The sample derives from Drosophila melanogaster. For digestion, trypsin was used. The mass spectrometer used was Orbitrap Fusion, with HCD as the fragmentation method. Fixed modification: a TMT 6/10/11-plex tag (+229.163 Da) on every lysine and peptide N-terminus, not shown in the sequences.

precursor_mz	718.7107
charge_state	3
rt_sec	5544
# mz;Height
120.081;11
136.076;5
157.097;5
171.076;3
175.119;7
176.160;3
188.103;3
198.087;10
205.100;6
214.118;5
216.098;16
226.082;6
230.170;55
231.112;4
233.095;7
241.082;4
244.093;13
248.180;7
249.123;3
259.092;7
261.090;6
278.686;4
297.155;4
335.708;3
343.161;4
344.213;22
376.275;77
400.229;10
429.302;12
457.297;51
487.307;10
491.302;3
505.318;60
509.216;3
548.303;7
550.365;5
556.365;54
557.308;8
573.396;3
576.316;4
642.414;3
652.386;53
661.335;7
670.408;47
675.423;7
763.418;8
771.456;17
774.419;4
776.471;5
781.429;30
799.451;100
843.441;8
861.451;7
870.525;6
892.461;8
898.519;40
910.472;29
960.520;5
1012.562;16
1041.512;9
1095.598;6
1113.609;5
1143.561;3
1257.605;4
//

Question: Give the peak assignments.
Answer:
120.081: F immonium
188.103: internal NT-CO
198.087: internal NT-H2O
205.100: internal TM-CO
214.118: internal VN
216.098: internal NT
226.082: internal NE-H2O
230.170: tag ion
233.095: internal TM
241.082: internal EE-H2O
244.093: internal NE
259.092: internal EE
261.090: internal ME
343.161: internal VNE
344.213: b1
376.275: y1
429.302: a2
457.297: b2
487.307: y2-H2O
505.318: y2
556.365: b3
642.414: a4
652.386: y3
670.408: b4
763.418: y4-H2O
771.456: a5
781.429: y4
799.451: b5
870.525: a6
892.461: y5-H2O
898.519: b6
910.472: y5
1012.562: b7
1041.512: y6
1095.598: b8-H2O
1113.609: b8

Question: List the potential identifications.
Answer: {"NIVNEVNTMEEFEK": "99%"}